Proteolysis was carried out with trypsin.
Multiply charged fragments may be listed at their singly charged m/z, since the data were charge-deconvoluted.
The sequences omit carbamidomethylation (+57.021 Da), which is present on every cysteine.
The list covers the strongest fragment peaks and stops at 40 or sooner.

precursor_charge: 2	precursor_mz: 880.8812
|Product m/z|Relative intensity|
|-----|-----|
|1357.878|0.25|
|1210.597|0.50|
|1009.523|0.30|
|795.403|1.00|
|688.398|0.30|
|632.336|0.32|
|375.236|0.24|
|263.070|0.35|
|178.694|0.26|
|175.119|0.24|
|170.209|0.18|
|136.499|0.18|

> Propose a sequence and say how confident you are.
DM(+15.99)CQNSTLYQESLR, firm, 99%

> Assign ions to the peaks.
* 175.119 = y1
* 263.070 = b2
* 375.236 = y3
* 632.336 = y5
* 795.403 = y6
* 1009.523 = y8
* 1210.597 = y10

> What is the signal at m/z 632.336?
You are looking at y5 at m/z 632.336, which corresponds to the last 5 residues (QESLR), charge 1+.

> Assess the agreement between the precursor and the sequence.
Error in ppm: -1.5 (calculated m/z 880.8825).

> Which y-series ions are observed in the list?
y1, y3, y5, y6, y8 and y10.